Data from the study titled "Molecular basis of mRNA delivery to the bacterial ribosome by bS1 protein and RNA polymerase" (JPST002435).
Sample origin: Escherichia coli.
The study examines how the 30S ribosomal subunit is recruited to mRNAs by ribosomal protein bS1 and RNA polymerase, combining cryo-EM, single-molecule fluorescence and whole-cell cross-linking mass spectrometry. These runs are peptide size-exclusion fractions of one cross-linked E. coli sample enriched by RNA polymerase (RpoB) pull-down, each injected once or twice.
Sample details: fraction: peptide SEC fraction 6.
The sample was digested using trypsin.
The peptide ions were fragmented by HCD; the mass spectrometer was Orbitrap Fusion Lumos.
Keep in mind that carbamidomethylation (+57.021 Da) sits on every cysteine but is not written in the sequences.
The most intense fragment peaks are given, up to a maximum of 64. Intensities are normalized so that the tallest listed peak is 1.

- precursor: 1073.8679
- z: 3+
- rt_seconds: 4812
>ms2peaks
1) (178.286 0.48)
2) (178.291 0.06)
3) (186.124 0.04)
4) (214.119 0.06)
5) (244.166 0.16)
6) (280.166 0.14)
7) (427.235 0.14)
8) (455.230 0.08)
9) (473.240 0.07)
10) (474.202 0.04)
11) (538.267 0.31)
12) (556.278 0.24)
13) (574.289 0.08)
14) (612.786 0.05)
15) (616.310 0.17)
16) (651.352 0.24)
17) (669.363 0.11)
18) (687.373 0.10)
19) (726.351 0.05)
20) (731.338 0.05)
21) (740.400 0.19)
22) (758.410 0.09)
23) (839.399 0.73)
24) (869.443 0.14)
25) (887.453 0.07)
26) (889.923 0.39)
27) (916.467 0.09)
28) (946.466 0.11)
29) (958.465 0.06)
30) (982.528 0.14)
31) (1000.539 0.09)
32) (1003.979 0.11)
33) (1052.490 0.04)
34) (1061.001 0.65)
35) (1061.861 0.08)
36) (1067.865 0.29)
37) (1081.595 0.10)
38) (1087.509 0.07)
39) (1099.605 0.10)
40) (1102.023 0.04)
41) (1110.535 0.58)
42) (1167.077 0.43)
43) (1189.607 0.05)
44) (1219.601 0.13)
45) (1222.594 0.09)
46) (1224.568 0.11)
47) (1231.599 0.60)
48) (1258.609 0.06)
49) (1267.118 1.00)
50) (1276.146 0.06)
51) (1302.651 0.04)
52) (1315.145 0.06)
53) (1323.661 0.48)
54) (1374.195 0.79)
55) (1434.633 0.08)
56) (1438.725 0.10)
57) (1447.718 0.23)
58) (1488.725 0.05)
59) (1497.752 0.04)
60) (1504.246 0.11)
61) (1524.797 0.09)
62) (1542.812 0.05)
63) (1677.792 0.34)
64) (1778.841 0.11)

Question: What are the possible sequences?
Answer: EPVFTLAELVNDITPENLHENIDWGEPK
Estimated probability: 0.99

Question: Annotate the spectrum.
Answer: y22(2+) 1267.118 | y24(2+) 1374.195 | y14(2+) 839.399 | y18(2+) 1061.001 | y21(2+) 1231.599 | y19(2+) 1110.535 | y23(2+) 1323.661 | y20(2+) 1167.077 | y15(2+) 889.923 | y14 1677.792 | precursor-H2O(3+) 1067.865 | b5-H2O 556.278 | y25(2+) 1447.718 | b7-H2O 740.400 | y5 616.310 | y2 244.166 | b8-H2O 869.443 | b9-H2O 982.528 | y17(2+) 1003.979 | b6-H2O 669.363 | y16(2+) 946.466 | y10 1224.568 | y15 1778.841 | y25-H2O(2+) 1438.725 | b10-H2O 1081.595 | b6 687.373 | b10 1099.605 | b7 758.410 | y21-H2O(2+) 1222.594 | b9 1000.539 | b14-H2O 1524.797 | b5 574.289 | b4-H2O 455.230 | b4 473.240 | b8 887.453 | y9 1087.509 | y8 958.465 | y22-NH3(2+) 1258.609 | int. VN 214.119 | y23-NH3(2+) 1315.145 | b26(2+) 1488.725 | y10(2+) 612.786 | b14 1542.812 | y12(2+) 726.351 | y6 731.338 | y19-NH3(2+) 1102.023 | b23(2+) 1302.651 | y18-NH3(2+) 1052.490 | int. VN-CO 186.124